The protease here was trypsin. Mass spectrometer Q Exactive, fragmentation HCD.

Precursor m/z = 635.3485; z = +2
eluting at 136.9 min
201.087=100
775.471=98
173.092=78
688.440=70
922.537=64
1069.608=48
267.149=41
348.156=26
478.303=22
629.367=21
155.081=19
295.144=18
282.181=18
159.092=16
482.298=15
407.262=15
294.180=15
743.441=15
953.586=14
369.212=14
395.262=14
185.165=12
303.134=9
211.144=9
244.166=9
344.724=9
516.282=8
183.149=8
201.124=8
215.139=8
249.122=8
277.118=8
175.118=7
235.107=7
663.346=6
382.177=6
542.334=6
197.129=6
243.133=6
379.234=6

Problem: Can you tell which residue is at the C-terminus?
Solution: Lysine, K.

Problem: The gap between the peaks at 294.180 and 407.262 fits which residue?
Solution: The step is 113.082; leucine or isoleucine (L/I) has residue mass 113.084 and matches it.

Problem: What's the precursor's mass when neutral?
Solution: 1268.682 Da = 2 × (m/z − 1.00728).

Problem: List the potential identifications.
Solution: AEFFSPIALFK [confident]

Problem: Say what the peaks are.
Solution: {"y2": 294.180, "y3": 407.262, "y4": 478.303, "y6": 688.440, "y6++": 344.724, "y7": 775.471, "y8": 922.537, "y9": 1069.608, "b2": 201.087, "b3": 348.156, "y7-H2O++": 379.234, "a2": 173.092, "internal PI-CO": 183.149, "internal PI": 211.144, "internal FS": 235.107, "internal EF-CO": 249.122, "internal FF-CO": 267.149, "internal EF": 277.118, "internal PIA": 282.181, "internal FF": 295.144, "internal SPIA": 369.212, "internal FFS": 382.177, "internal PIALF": 542.334}

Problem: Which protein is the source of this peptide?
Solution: CRISPR-associated protein Cas5 (aq_373, O66696), residues 6 to 16.